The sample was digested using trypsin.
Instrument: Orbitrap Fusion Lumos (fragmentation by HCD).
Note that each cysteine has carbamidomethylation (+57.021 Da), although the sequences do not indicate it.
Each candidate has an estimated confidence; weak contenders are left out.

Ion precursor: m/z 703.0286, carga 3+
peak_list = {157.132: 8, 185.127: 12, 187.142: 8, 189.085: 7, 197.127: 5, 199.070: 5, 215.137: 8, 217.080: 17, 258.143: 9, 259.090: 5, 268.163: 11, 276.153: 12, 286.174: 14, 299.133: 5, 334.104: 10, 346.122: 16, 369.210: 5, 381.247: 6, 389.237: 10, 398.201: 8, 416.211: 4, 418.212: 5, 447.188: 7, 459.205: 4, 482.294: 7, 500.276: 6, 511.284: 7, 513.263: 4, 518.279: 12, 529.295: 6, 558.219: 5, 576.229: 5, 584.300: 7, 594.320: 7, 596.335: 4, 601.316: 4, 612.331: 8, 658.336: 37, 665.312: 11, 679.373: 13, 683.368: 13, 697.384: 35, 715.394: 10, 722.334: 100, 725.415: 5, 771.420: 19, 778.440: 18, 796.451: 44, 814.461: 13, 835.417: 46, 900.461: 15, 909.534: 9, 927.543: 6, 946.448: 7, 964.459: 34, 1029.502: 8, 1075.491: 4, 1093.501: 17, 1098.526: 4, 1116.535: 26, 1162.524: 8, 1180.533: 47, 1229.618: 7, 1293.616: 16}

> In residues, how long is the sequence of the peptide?
20 residues long.

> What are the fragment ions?
157.132: a(2)
185.127: b(2)
187.142: TL-CO internal
189.085: SE-CO internal
197.127: TL-H2O internal
199.070: SE-H2O internal
215.137: TL internal
217.080: SE internal
258.143: y(2)-H2O
259.090: EE internal
268.163: b(3)-H2O
276.153: y(2)
286.174: b(3)
334.104: GM(ox)E internal
346.122: SEE internal
381.247: b(4)-H2O
389.237: y(3)
418.212: y(7)++
447.188: EIGM(ox) internal
459.205: ISEE internal
482.294: b(5)-H2O
518.279: y(4)
596.335: b(7)-H2O
601.316: y(5)-CH4SO
658.336: y(6)-CH4SO
665.312: y(5)
697.384: b(8)-H2O
715.394: b(8)
722.334: y(6)
771.420: y(7)-CH4SO
796.451: b(9)-H2O
814.461: b(9)
835.417: y(7)
900.461: y(8)-CH4SO
909.534: b(10)-H2O
927.543: b(10)
946.448: y(8)-H2O
964.459: y(8)
1029.502: y(9)-CH4SO
1075.491: y(9)-H2O
1093.501: y(9)
1116.535: y(10)-CH4SO
1162.524: y(10)-H2O
1180.533: y(10)
1229.618: y(11)-CH4SO
1293.616: y(11)

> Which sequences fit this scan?
- IATLTGGTVISEEIGM(ox)ELEK - near certain

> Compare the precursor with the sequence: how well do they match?
Calculated m/z 703.0328 implies an error of -6.0 ppm.

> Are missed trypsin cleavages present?
None were missed.